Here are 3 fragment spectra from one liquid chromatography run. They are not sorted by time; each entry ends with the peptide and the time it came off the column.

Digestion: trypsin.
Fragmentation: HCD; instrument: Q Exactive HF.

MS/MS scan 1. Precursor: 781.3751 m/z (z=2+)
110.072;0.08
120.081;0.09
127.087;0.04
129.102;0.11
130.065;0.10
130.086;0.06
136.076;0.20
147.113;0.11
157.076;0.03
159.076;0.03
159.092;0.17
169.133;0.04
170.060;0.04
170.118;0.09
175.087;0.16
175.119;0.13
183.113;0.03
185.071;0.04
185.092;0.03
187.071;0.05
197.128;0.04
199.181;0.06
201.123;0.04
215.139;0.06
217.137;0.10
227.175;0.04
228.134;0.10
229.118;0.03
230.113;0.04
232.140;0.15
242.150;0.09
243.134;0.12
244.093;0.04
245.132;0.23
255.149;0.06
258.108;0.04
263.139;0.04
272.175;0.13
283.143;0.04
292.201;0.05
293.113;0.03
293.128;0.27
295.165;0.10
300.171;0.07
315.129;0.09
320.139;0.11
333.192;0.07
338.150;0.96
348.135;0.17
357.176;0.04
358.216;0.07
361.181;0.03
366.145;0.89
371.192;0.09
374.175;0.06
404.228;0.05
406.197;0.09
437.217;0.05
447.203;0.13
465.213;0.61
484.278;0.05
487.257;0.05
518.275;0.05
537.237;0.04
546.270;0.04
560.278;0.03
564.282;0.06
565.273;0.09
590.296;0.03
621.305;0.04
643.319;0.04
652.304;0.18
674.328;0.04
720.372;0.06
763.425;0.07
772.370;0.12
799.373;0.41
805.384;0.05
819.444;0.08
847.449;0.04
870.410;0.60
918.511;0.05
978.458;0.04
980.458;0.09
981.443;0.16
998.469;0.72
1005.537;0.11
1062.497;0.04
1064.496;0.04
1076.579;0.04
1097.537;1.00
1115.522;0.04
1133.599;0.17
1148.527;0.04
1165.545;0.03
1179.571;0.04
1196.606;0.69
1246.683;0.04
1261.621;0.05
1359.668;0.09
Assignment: W(ox)YVVQAFSGFEGR
Probability correct: 0.90
Peaks accounted for: y10 1097.537 | a2 338.150 | b2 366.145 | y9 998.469 | y11 1196.606 | b3 465.213 | y8 870.410 | y7 799.373 | immonium Y 136.076 | y6 652.304 | immonium W 159.092 | b2-H2O 348.135 | a1 175.087 | y9-NH3 981.443 | y2 232.140 | b3-H2O 447.203 | y1 175.119 | precursor-H2O 2+ 772.370 | int. VQ 228.134 | y5 565.273 | immonium F 120.081 | y12 1359.668 | b8-NH3 980.458 | b4 564.282 | a3 437.217 | int. EG 187.071 | b4-H2O 546.270 | int. YV 263.139 | y11-NH3 1179.571 | b5-H2O 674.328 | y3 361.181 | y11-NH3 2+ 590.296 | int. EG-CO 159.076
Eluted at 111.1 min

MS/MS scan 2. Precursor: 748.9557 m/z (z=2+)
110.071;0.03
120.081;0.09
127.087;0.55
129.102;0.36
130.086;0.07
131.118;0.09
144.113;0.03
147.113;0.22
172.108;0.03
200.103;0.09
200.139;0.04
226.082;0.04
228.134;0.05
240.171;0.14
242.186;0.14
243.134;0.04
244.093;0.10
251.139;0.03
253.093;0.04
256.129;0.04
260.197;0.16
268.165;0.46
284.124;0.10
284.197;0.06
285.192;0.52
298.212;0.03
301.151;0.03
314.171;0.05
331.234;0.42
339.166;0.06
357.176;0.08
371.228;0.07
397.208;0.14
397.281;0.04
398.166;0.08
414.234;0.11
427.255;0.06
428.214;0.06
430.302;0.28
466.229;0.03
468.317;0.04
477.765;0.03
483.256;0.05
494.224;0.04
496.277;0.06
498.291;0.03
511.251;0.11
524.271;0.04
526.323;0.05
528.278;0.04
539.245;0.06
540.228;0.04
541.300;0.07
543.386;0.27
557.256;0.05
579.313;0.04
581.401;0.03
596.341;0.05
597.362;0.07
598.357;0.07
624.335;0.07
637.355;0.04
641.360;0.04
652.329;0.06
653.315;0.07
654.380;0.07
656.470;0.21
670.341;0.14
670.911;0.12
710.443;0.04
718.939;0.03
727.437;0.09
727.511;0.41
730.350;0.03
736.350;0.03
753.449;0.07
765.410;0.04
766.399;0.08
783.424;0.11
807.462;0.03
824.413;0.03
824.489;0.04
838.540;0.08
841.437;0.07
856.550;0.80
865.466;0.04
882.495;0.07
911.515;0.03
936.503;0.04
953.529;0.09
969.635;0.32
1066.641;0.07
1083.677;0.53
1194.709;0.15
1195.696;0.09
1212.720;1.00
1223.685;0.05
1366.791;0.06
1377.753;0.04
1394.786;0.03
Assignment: LK(carb)ENLEALLVALK
Probability correct: 0.90
Peaks accounted for: y11 1212.720 | y8 856.550 | y10 1083.677 | b2 285.192 | b2-NH3 268.165 | y3 331.234 | y7 727.511 | y1-H2O 129.102 | y9 969.635 | y4 430.302 | y5 543.386 | y1 147.113 | y6 656.470 | y2 260.197 | y11-H2O 1194.709 | y2-H2O 242.186 | b3-NH3 397.208 | b3 414.234 | b4-NH3 511.251 | int. EN 244.093 | y11-NH3 1195.696 | int. ENL 357.176 | y8-H2O 838.540 | b5-NH3 624.335 | y10-NH3 1066.641 | y1-NH3 130.086 | b7 841.437 | int. ENL-H2O 339.166 | int. LEAL 427.255 | int. LVA 284.197 | int. NLEA 428.214 | y12-NH3 1366.791 | int. LEA 314.171 | int. NL 228.134 | b4 528.278 | int. NL-CO 200.139 | int. EN-H2O 226.082 | int. ALLV 397.281 | int. LE 243.134 | b5 641.360 | int. ALL 298.212 | b7-NH3 824.413 | b8 2+ 477.765 | int. K(carb)E 301.151
Eluted at 128.8 min

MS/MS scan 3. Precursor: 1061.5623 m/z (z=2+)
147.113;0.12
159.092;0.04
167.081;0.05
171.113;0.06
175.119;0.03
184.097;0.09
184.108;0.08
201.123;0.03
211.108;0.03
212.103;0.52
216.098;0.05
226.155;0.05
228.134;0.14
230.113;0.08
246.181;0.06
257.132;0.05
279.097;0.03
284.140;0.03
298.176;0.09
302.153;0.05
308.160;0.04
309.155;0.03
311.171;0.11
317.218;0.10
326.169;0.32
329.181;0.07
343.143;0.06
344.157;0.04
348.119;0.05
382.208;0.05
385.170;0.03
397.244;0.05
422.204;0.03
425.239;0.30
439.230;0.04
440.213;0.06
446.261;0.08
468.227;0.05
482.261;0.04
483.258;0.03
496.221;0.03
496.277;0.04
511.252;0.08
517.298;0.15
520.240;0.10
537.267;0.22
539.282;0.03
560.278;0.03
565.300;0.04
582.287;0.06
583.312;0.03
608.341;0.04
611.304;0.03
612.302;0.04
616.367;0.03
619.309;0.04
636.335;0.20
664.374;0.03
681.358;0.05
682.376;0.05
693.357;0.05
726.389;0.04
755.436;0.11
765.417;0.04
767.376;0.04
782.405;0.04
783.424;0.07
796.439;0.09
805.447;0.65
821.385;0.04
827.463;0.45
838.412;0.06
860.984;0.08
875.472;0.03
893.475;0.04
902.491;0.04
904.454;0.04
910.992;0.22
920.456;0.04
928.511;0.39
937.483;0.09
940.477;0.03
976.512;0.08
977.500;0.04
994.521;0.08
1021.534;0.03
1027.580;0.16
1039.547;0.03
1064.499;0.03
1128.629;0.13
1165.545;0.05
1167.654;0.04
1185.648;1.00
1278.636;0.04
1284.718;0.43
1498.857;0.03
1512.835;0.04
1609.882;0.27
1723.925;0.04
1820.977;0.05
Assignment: GLMPNPK(succ)VGTVTPNVAEAVK
Probability correct: 0.90
Peaks accounted for: y12 1185.648 | y15 2+ 805.447 | int. PN 212.103 | y8 827.463 | y13 1284.718 | y9 928.511 | int. PK(succ) 326.169 | int. PK(succ)V 425.239 | y15 1609.882 | y17 2+ 910.992 | int. PNPK(succ) 537.267 | int. PNPK(succ)V 636.335 | y10 1027.580 | y5 517.298 | y11 1128.629 | y1 147.113 | int. PNV 311.171 | y3 317.218 | b8 937.483 | int. VTP 298.176 | y15-H2O 2+ 796.439 | y18 2+ 976.512 | int. PN-CO 184.108 | y4 446.261 | int. PNVAE 511.252 | y2 246.181 | int. PNVAEA 582.287 | b2 171.113 | int. MPN 343.143 | int. NPK(succ) 440.213 | b7 838.412 | int. PNVA 382.208 | y17 1820.977 | b3 302.153 | int. PK(succ)VGTV 682.376 | int. PNPK(succ)VG 693.357 | y14 1512.835 | int. PK(succ)VG 482.261 | b7-NH3 821.385 | b12-NH3 1278.636 | b8-NH3 920.456 | y16 1723.925 | b5-NH3 496.221 | int. NPK(succ)V 539.282 | y6 616.367 | int. PNP 309.155 | b3-H2O 284.140 | int. PK(succ)VGT 583.312 | int. TV 201.123
Eluted at 95.1 min